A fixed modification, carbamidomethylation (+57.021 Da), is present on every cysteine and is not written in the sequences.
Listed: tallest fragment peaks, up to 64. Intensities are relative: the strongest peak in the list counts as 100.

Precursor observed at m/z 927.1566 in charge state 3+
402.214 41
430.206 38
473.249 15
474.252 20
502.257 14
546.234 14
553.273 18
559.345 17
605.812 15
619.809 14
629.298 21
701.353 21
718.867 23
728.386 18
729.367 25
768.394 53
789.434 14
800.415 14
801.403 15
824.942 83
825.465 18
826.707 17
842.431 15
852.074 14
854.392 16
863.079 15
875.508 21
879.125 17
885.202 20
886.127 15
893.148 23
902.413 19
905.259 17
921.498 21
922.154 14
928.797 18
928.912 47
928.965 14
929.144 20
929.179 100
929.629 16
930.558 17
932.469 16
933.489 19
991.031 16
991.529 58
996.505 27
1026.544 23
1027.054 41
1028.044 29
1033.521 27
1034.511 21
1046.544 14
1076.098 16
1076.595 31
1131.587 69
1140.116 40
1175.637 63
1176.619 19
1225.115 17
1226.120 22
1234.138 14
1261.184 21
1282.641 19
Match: MGAGIAQVAAATGHTVVLVDQTEDILAK, probability 90%
Mods: none
Formula: C120H203N33O40S
Theoretical neutral mass: 2778.4586 Da
Precursor error: -3.8 ppm
Matched intensity: 41%
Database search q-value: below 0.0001
From protein: Hydroxyacyl-coenzyme A dehydrogenase, mitochondrial (HADH, Q16836)
Protein's organism: Homo sapiens
Cleavage: one end was not made by the enzyme
Interpreted peaks: 402.214 a5; 430.206 b5; 559.345 y5; 629.298 b7; 718.867 b16++; 728.386 b8; 768.394 b17++; 789.434 y7; 824.942 b18++; 921.498 precursor-NH3+++; 991.031 y19++; 1026.544 y20++; 1027.054 y20++ M+1; 1046.544 b22++; 1076.098 y21++; 1076.595 y21++ M+1; 1131.587 y10; 1140.116 y22++; 1175.637 y23++; 1225.115 b25++

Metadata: The sample originates from Homo sapiens. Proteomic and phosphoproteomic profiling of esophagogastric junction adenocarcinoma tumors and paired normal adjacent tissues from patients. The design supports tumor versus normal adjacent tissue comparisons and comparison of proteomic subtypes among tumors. Protease for the digest: trypsin. Data acquired on autoflex.